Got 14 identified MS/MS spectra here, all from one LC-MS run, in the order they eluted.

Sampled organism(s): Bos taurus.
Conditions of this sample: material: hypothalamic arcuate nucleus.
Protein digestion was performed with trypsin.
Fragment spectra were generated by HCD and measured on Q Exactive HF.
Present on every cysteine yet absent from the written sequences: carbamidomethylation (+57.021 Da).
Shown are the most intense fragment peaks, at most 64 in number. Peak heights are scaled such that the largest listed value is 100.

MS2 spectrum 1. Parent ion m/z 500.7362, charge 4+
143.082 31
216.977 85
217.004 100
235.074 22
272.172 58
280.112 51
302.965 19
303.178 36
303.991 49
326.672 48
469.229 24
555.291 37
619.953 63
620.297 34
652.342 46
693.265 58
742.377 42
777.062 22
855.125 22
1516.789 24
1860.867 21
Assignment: AAGDDSPHRQPSEPPGEPR (90%)
PTMs: none; Chemical formula: C82H126N28O31; Precursor mass error: +0.7 ppm; From protein: Myelin expression factor 2 (MYEF2, A0A3Q1LY89); Observed mass: 1998.916 Da
Peak labels: b2 = 143.082; y2 = 272.172; y6++ = 326.672; y5 = 555.291; y17+++ = 619.953; y6 = 652.342; y13++ = 742.377

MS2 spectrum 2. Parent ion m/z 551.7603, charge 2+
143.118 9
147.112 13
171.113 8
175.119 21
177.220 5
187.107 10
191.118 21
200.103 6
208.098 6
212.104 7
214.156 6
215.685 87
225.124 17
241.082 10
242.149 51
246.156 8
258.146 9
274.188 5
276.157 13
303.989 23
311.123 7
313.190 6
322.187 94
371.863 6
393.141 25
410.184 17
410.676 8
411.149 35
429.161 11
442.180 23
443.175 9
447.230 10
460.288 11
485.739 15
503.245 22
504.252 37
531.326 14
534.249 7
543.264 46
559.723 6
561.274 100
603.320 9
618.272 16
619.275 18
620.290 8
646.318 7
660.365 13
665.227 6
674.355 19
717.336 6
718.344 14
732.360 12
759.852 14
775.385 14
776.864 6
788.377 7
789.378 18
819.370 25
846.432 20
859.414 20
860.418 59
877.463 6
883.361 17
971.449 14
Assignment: [Gln->pyro-Glu]-QESTLGGGTNR (99%)
PTMs: cyclisation to pyroglutamate on the N-terminus; Chemical formula: C43H71N15O19; Precursor mass error: +0.9 ppm; From protein: Collagen alpha-1(XIV) chain (COL14A1, E1BA17); Observed mass: 1101.506 Da
Peak labels: y1 = 175.119; b2 = 241.082; b4-H2O = 411.149; b4 = 429.161; y4 = 447.230; y5 = 504.252; y6-H2O = 543.264; y6 = 561.274; y7 = 674.355
Likely interfering peptide: LQAAVDGPSDK [z=2] - y1 = 147.112; b2 = 242.149; y5 = 503.245; y6 = 618.272; y7 = 717.336; y8 = 788.377; y9 = 859.414

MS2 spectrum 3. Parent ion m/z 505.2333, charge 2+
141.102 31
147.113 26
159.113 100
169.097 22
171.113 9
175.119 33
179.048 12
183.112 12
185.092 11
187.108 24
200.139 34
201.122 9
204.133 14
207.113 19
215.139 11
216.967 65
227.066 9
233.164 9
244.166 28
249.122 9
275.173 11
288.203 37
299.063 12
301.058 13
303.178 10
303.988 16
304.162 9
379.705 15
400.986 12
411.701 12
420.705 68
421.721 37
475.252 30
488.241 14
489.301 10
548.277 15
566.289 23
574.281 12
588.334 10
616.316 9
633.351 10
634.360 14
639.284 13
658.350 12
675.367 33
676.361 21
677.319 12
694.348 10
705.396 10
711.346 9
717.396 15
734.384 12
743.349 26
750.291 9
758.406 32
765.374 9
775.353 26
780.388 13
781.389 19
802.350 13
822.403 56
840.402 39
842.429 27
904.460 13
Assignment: EDAQYDLR (90%)
PTMs: none; Chemical formula: C42H64N12O17; Precursor mass error: +0.8 ppm; From protein: Phosphatidylinositol-4-phosphate 5-kinase type 1 gamma (PIP5K1C, A0A3Q1MBL1); Observed mass: 1008.452 Da
Peak labels: y1 = 175.119; b2-H2O = 227.066; y2 = 288.203; y4-H2O = 548.277; y4 = 566.289; y5-NH3 = 677.319; y5 = 694.348

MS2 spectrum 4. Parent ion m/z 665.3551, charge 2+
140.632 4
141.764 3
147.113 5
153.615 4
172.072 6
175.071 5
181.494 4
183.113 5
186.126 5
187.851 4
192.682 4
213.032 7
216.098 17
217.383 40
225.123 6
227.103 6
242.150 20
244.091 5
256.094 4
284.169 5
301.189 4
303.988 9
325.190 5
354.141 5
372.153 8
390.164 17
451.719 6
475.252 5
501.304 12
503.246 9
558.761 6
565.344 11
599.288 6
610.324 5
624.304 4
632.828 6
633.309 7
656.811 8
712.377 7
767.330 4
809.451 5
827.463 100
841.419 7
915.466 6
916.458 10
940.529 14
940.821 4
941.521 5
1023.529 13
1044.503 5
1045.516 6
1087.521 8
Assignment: SSSQIPTQPSVAK (90%)
PTMs: none; Chemical formula: C56H96N16O21; Precursor mass error: +1.5 ppm; Observed mass: 1328.696 Da
Peak labels: y1 = 147.113; b2 = 175.071; b3-H2O = 244.091; b4-H2O = 372.153; b4 = 390.164; a5 = 475.252; y5 = 501.304; b5 = 503.246; internal PTQPSV = 610.324; y8-H2O = 809.451; y8 = 827.463
Likely interfering peptide: LQM[Oxidation]VEM[Oxidation]PLAHK [z=2] - b2 = 242.150; y5 = 565.344; y6 = 712.377; y7 = 841.419; y9 = 1087.521

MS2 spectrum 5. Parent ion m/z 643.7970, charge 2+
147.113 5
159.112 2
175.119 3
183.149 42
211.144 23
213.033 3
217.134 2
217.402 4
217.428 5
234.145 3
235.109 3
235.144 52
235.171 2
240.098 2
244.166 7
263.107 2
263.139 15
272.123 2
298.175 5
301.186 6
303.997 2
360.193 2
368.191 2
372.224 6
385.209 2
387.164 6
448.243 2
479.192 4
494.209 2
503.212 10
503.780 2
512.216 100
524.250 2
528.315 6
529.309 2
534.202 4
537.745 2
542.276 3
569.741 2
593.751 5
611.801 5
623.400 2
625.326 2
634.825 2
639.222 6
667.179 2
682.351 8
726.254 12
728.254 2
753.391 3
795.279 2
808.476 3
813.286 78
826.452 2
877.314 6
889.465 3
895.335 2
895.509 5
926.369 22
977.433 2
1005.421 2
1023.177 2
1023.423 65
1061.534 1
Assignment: [Gln->pyro-Glu]-QQFM[Oxidation]APHDVSK (90%)
PTMs: cyclisation to pyroglutamate on the N-terminus and oxidation on M4; Chemical formula: C56H83N15O18S; Precursor mass error: +2.6 ppm; From protein: Secretagogin (SCGN, A5PJN0); Observed mass: 1285.579 Da
Peak labels: y1 = 147.113; y2 = 234.145; b2 = 240.098; y7-H2O++ = 368.191; b3 = 387.164; y4 = 448.243; y9++ = 524.250; b4 = 534.202; parent-CH4SO++ = 611.801; y6 = 682.351; y7 = 753.391
Likely interfering peptide: VYPLSSCCGDK [z=2] - b2 = 263.139; b3 = 360.193; y4 = 479.192; y5 = 639.222; y6 = 726.254; y7 = 813.286; y8 = 926.369; y9 = 1023.423

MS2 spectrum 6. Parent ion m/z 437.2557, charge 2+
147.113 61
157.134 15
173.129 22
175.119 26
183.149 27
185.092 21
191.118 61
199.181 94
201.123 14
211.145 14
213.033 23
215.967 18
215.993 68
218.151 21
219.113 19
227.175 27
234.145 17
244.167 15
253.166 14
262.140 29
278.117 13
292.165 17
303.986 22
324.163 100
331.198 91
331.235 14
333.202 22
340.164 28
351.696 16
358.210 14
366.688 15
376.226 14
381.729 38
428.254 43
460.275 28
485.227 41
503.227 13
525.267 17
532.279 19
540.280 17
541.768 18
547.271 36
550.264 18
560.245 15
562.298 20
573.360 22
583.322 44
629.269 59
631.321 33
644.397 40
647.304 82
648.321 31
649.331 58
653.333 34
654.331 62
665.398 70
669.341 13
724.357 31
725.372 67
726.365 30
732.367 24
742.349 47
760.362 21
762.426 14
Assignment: QTALELAK (90%)
PTMs: none; Chemical formula: C38H68N10O13; Precursor mass error: +0.1 ppm; From protein: Retinol dehydrogenase 13 (RDH13, A0AAA9SGR5); Observed mass: 872.497 Da
Peak labels: y1 = 147.113; y2-NH3 = 201.123; y2 = 218.151; y3 = 331.235; parent-H2O++ = 428.254; y4 = 460.275; b5-H2O = 525.267; y5 = 573.360; y6 = 644.397
Likely interfering peptide: IRYESLTDPSK [z=3] - y2 = 234.145; y3 = 331.198; y5 = 547.271; b4 = 562.298; b5 = 649.331

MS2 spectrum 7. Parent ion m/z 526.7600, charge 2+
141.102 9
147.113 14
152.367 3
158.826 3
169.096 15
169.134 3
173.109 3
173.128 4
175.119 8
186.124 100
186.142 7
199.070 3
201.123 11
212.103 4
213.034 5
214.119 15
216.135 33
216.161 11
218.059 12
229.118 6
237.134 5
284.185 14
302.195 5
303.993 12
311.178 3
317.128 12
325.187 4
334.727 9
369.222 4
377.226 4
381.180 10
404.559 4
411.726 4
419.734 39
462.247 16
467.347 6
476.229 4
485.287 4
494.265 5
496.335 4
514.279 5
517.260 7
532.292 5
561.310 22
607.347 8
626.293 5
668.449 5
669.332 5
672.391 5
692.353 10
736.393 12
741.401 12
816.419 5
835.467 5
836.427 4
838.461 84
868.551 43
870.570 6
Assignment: CGVEIISM[Oxidation]K (90%)
PTMs: oxidation on M8; Chemical formula: C43H77N11O15S2; Precursor mass error: +1.2 ppm; From protein: Long-chain-fatty-acid--CoA ligase (ACSL1, A0AAA9TPD6); Observed mass: 1051.505 Da
Peak labels: y1 = 147.113; b2 = 218.059; b3 = 317.128; y3 = 381.180; y4 = 494.265; y5 = 607.347; y6-CH4SO = 672.391; y6 = 736.393; y7 = 835.467

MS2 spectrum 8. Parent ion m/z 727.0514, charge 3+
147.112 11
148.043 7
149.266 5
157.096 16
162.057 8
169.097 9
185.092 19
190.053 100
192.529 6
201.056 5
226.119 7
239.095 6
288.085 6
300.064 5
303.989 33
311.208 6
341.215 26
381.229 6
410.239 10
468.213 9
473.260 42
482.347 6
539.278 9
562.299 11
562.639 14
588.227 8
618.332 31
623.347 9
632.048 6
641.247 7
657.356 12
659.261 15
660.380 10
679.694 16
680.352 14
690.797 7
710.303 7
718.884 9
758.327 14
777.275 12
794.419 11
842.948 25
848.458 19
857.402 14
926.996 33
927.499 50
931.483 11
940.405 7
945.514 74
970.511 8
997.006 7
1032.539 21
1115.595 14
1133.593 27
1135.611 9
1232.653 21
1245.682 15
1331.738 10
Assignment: AAPSPAPAEAAPPKPGEAEVPPK (90%)
PTMs: none; Chemical formula: C98H155N25O31; Precursor mass error: +0.1 ppm; From protein: BAG family molecular chaperone regulator 3 (BAG3, F1MIU2); Observed mass: 2178.132 Da
Peak labels: y1 = 147.112; y3 = 341.215; y12++ = 623.347; y21+++ = 679.694; y16++ = 794.419; y17++ = 842.948; y19++ = 926.996; y19++ isotope = 927.499; y20++ = 970.511; y12 = 1245.682

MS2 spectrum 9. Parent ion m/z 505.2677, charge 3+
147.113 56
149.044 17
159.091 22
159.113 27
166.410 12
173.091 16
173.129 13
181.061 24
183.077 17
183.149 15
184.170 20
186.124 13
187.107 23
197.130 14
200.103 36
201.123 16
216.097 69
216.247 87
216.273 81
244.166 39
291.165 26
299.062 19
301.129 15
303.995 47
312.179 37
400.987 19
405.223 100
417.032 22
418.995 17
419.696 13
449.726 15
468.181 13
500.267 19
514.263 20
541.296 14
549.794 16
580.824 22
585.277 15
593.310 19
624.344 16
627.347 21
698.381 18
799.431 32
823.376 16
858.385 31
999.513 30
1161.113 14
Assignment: SQLSVAETALTEHK (99%)
PTMs: none; Chemical formula: C64H108N18O24; Precursor mass error: +1.9 ppm; From protein: FYVE and coiled-coil domain autophagy adaptor 1 (FYCO1, A0AAA9SH98); Observed mass: 1512.781 Da
Peak labels: y1 = 147.113; b2 = 216.097; y4 = 514.263; y10++ = 549.794; y11++ = 593.310; y5 = 627.347; y6 = 698.381; y7 = 799.431; y9 = 999.513

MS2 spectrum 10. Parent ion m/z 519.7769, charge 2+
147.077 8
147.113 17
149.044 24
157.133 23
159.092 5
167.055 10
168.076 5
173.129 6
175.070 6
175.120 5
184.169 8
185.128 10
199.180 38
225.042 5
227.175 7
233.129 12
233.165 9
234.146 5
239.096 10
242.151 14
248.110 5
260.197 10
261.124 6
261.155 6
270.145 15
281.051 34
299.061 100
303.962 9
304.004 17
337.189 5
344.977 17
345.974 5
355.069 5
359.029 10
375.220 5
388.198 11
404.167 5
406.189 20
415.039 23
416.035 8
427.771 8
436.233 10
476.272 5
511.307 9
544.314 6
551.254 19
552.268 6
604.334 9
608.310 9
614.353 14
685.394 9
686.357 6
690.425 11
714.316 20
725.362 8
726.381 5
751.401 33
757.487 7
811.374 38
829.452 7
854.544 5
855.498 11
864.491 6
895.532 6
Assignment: SSLFQTDLK (90%)
PTMs: none; Chemical formula: C46H75N11O16; Precursor mass error: -0.1 ppm; From protein: Kinase D-interacting substrate of 220 kDa (KIDINS220, A0A3Q1M127); Observed mass: 1037.539 Da
Peak labels: a2 = 147.077; y1 = 147.113; b2 = 175.070; y2 = 260.197; b3-H2O = 270.145; y3 = 375.220; y4 = 476.272; y5 = 604.334; y6 = 751.401; y7 = 864.491

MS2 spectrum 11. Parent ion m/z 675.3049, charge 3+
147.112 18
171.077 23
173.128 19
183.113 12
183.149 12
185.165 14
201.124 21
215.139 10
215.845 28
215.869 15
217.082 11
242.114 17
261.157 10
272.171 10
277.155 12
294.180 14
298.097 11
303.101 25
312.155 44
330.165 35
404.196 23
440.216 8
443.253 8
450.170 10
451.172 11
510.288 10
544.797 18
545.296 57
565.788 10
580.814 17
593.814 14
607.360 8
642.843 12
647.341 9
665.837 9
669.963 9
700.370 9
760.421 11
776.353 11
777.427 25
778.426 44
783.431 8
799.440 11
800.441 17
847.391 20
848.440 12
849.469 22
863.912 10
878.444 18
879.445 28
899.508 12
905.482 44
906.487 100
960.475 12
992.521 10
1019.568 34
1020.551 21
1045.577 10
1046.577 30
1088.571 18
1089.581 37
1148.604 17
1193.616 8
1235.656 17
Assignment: CHFDYDPTRDSLIPCK (90%)
PTMs: only the fixed ones; Chemical formula: C87H130N24O28S2; Precursor mass error: +0.0 ppm; From protein: MAGUK p55 scaffold protein 2 (MPP2, A0AAA9U1Q0); Observed mass: 2022.893 Da
Peak labels: y1 = 147.112; b2 = 298.097; y3 = 404.196; y9++ = 545.296; y10++ = 593.814; y6-NH3 = 700.370; y14++ = 863.912; y9 = 1089.581
Likely interfering peptide: ISELGAGNGGVVFK [z=2] - b2 = 201.124; y2 = 294.180; b3 = 330.165; b4 = 443.253; y8 = 777.427; y10 = 905.482

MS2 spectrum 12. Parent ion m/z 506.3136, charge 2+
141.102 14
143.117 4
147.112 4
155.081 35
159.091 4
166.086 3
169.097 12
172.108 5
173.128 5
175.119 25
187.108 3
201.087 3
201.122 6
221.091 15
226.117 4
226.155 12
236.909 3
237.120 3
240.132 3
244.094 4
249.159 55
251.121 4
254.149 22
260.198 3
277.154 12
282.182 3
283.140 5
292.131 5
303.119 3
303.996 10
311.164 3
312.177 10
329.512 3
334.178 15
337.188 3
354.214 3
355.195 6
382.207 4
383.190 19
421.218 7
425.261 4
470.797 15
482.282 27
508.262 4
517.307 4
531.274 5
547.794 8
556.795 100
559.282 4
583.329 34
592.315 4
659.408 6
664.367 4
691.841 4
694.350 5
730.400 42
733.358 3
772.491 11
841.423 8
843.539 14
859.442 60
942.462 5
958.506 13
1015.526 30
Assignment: APALSLQALK (90%)
PTMs: none; Chemical formula: C46H82N12O13; Precursor mass error: +0.2 ppm; From protein: Small G protein signaling modulator 2 (SGSM2, A0AAA9S980); Observed mass: 1010.613 Da
Peak labels: a2 = 141.102; y1 = 147.112; b2 = 169.097; b3 = 240.132; y2 = 260.198; y9++ = 470.797; y6 = 659.408; b7-NH3 = 664.367; y7 = 772.491; y8 = 843.539
Likely interfering peptide: IYGAPGVEFTGLHR [z=3] - y1 = 175.119; b2 = 277.154; y2 = 312.177; b3 = 334.178; y3 = 425.261; y4 = 482.282; y5 = 583.329; y6 = 730.400; y7 = 859.442; y8 = 958.506; y9 = 1015.526

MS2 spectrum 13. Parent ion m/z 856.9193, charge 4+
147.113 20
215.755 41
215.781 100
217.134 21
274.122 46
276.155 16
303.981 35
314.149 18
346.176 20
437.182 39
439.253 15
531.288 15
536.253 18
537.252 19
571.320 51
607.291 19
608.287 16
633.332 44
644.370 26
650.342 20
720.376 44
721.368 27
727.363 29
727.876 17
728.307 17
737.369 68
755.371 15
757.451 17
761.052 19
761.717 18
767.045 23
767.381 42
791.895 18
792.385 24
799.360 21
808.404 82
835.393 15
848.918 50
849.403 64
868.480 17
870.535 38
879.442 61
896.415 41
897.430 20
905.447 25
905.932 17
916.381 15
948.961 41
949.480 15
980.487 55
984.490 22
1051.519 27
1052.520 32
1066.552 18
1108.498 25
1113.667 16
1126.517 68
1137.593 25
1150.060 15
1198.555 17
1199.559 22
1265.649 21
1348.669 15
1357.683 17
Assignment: EM[Oxidation]LPHYEPIPFSASLNESTPTGITDHIAQGR (90%)
PTMs: oxidation on M2; Chemical formula: C150H230N40O50S; Precursor mass error: +2.2 ppm; From protein: OCIA domain-containing protein 1 (OCIAD1, A0ABI0NJ64); Observed mass: 3423.648 Da
Peak labels: y12++ = 633.332; y14++ = 727.363; y22+++ = 767.045; y22+++ isotope = 767.381; y15++ = 791.895; b14-H2O++ = 799.360; y16++ = 848.918; y8-H2O = 879.442; y17++ = 905.447; b7 = 916.381; y18++ = 948.961; y19++ = 984.490; b9-H2O = 1108.498; b9 = 1126.517; y22++ = 1150.060; b22-NH3++ = 1199.559; y12 = 1265.649; y13-H2O = 1348.669

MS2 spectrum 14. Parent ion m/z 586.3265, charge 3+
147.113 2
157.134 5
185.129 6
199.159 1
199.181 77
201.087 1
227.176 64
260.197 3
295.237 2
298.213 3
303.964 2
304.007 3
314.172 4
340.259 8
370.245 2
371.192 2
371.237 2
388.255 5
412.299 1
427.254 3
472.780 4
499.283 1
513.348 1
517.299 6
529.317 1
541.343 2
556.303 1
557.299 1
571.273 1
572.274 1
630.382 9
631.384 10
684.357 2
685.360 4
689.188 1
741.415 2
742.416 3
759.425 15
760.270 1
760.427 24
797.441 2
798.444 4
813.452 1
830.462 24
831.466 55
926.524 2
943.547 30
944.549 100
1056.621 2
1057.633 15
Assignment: VLFAISEASRIFFEK (85%) or something unlisted (15%)
PTMs: none; Chemical formula: C84H129N19O22; Precursor mass error: +1.0 ppm; From protein: Dispatched RND transporter family member 1 (DISP1, A0ABI0NMI7); Observed mass: 1755.958 Da
Peak labels: y1 = 147.113; y8++ = 499.283; b6 = 631.384; b13++ = 741.415; b7-H2O = 742.416; b7 = 760.427; b8-H2O = 813.452; b8 = 831.466
Likely interfering peptide: ILLAELEQLK [z=2] - b2 = 227.176; y2 = 260.197; b3 = 340.259; y3 = 388.255; y4 = 517.299; y5 = 630.382; y6 = 759.425; y7 = 830.462; y8 = 943.547